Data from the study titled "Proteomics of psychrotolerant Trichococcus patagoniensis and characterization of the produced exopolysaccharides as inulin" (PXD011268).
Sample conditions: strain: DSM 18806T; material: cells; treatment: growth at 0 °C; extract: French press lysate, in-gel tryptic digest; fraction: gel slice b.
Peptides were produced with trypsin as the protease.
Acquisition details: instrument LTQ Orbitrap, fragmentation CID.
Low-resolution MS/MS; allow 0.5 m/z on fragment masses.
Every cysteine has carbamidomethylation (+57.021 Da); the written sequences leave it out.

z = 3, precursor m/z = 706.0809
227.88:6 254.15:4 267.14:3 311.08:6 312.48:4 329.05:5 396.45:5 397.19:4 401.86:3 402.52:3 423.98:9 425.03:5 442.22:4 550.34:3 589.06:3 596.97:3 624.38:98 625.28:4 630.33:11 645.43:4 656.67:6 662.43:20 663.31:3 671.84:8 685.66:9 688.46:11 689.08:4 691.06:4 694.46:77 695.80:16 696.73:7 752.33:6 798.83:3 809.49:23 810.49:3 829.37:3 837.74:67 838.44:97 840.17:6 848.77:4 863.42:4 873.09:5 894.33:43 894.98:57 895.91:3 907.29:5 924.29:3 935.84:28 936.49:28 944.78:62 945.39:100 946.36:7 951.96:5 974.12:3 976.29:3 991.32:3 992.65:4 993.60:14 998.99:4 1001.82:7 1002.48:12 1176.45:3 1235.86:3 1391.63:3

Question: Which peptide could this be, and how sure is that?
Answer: LNTLGNLTLSILQFADVRK (high)

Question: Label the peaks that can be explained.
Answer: 311.08 = b3-H2O, 329.05 = b3, 442.22 = b4, 589.06 = y10 2+, 630.33 = y17 3+, 645.43 = y11 2+, 662.43 = y18-H2O 3+, 695.80 = y12 2+, 809.49 = y14 2+ or b8-H2O, 838.44 = y15 2+, 863.42 = y7, 894.98 = y16 2+, 936.49 = y17-NH3 2+ or y17-H2O 2+, 945.39 = y17 2+, 1002.48 = y18 2+

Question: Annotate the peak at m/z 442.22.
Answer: The signal at m/z 442.22 corresponds to b4, namely the first 4 residues (LNTL), charge 1+.